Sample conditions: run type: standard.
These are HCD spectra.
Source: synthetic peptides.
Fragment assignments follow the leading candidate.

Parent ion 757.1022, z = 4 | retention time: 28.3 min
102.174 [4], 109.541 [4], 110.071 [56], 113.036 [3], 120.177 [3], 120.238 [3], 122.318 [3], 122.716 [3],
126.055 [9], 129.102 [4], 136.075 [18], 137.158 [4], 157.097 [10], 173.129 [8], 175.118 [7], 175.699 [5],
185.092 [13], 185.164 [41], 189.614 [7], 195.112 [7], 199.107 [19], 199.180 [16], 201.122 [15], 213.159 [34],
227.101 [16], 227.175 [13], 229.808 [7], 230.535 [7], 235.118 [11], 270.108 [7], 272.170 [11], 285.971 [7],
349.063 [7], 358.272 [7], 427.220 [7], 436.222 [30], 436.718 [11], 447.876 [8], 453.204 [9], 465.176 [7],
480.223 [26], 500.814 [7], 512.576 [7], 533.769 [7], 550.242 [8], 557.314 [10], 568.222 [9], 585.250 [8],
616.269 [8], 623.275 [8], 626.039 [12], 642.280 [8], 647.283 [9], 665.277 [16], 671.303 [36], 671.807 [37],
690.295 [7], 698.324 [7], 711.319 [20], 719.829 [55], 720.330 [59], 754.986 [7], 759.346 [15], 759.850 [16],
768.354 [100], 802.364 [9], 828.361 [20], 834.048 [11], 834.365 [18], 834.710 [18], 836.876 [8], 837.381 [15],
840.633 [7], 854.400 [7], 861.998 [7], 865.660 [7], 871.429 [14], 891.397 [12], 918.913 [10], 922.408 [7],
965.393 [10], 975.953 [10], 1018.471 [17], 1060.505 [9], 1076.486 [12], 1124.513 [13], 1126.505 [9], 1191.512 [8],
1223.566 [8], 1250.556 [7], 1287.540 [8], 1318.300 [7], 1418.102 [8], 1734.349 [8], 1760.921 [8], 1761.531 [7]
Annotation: 175.118 is y1, 272.170 is y2, 557.314 is y4, 871.429 is y7, 436.222 is y7^2+, 671.303 is y11^2+, 447.876 is y11^3+, 719.829 is y12^2+, 480.223 is y12^3+, 768.354 is y13^2+, 512.576 is y13^3+, 836.876 is y14^2+, 1018.471 is y17^2+, 1250.556 is y21^2+, 834.048 is y21^3+, 213.159 is b2, 854.400 is y7-17, 427.220 is y7-18^2+, 711.319 is y12-17^2+, 759.346 is y13-18^2+, 759.850 is y13-17^2+, 828.361 is y14-17^2+, 185.164 is a2, 157.097 is SP-28 internal, 173.129 is LS-28 internal, 185.092 is SP internal, 195.112 is PP internal, 199.107 is PE-28 internal, 201.122 is LS internal, 227.101 is PE internal, 235.118 is HP internal, 568.222 is PPEED internal, 665.277 is PPPEED internal, 110.071 is imm(H), 136.075 is imm(Y), 671.807 is y11^2+ isotope, 720.330 is y12^2+ isotope, 837.381 is y14^2+ isotope
Likeliest peptide: VLSPEPDHDSLYHPPPEEDQGEERPR
Match confidence: probable, 90%
Modified residues: none
Chemical formula: C130H193N37O47
Monoisotopic mass: 3024.3850 Da
Error: -1.7 ppm
Share of listed intensity explained: 64%
Bonds covered: 11 of 25
Measured neutral mass: 3024.380 Da
Residues the ladder does not order: V1-L2, S3-E5, P6-D9, S10-Y12, P16-D19, Q20-E22, E23-R24